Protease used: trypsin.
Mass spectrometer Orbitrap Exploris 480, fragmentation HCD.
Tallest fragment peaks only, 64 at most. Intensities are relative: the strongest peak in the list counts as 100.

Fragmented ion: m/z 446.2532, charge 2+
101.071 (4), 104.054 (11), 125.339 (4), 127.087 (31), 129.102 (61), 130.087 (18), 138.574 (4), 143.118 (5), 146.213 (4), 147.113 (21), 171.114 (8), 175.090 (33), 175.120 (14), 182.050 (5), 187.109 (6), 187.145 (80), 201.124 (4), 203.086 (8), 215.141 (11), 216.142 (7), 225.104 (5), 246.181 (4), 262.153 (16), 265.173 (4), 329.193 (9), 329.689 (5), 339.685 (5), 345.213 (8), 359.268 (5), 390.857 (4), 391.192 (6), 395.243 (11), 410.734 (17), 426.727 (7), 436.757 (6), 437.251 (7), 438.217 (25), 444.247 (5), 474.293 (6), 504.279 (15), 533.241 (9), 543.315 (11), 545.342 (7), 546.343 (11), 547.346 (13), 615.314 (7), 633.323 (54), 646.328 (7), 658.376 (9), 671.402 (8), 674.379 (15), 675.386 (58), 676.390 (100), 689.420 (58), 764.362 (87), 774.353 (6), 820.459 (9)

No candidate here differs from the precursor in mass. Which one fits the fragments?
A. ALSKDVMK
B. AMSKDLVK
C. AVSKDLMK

Which one? B, AMSKDLVK. Ion matches (b and y): 3 for A, 11 for B and 4 for C.

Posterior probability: 0.99
Identified fragments: y1-H2O at 129.102, y6 at 689.420, a2 at 175.090, y1 at 147.113, y1-NH3 at 130.087, y7(2+) at 410.734, immonium M at 104.054, y7 at 820.459, b5 at 533.241, b2 at 203.086, y6(2+) at 345.213, y6-H2O at 671.402, b6 at 646.328, p-H2O(2+) at 437.251, y4 at 474.293, int(SKDL) at 444.247, y3 at 359.268, y2 at 246.181
Apparently also in the isolation window: KMELESR, 2+, precursor 446.73. Ions: y1 at 175.120, y2 at 262.153, y3 at 391.192, y4 at 504.279, y5 at 633.323, y6 at 764.362